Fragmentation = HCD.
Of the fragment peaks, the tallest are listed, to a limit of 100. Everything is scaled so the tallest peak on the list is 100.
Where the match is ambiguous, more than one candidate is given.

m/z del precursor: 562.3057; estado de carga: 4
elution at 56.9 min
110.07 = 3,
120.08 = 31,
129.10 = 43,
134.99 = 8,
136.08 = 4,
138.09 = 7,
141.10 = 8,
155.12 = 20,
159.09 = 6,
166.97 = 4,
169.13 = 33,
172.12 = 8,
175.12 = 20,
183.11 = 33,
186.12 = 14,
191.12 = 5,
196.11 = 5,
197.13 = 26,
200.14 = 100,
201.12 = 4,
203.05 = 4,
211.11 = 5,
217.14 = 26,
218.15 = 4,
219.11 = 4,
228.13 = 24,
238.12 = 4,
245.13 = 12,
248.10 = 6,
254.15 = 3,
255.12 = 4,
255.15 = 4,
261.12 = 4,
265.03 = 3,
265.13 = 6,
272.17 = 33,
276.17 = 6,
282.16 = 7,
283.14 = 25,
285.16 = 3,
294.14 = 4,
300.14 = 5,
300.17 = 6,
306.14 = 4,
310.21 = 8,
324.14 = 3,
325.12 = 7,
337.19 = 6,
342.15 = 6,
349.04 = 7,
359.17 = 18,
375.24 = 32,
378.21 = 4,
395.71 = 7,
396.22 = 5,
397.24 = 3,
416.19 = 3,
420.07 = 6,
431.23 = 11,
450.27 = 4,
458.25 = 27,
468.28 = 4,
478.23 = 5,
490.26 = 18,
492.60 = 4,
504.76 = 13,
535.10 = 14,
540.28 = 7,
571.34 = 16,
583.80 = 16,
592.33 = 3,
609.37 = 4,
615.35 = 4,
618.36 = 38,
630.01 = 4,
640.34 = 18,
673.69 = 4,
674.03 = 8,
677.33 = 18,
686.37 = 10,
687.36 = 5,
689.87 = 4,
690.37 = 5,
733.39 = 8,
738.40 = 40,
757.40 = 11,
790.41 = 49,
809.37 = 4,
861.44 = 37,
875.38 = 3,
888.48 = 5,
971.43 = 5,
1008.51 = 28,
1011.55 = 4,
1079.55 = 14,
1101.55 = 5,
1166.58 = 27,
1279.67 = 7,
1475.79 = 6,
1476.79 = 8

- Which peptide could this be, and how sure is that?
    NLMLNGKPVISAFAGDKDVTR	0.99

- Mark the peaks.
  {"175.12": "y1", "276.17": "y2", "375.24": "y3", "490.26": "y4", "618.36": "y5", "733.39": "y6", "245.13": "y6+++", "790.41": "y7", "395.71": "y7++", "861.44": "y8", "431.23": "y8++", "1008.51": "y9", "504.76": "y9++", "1079.55": "y10", "540.28": "y10++", "1166.58": "y11", "583.80": "y11++", "1279.67": "y12", "640.34": "y12++", "689.87": "y13++", "1475.79": "y14", "738.40": "y14++", "492.60": "y14+++", "592.33": "y17+++", "630.01": "y18+++", "673.69": "y19+++", "228.13": "b2", "359.17": "b3", "211.11": "b2-NH3", "342.15": "b3-NH3", "200.14": "a2", "169.13": "internal-PV-CO", "183.11": "internal-IS-H2O", "186.12": "internal-GK", "191.12": "internal-AF-CO", "197.13": "internal-PV", "201.12": "internal-IS", "219.11": "internal-AF", "285.16": "internal-LNG", "300.17": "internal-NGK", "306.14": "internal-SAF", "310.21": "internal-PVI", "468.28": "internal-PVISA", "615.35": "internal-PVISAF", "120.08": "Imm-F", "674.03": "y19+++ 13C", "690.37": "y13++ 13C", "1476.79": "y14 13C"}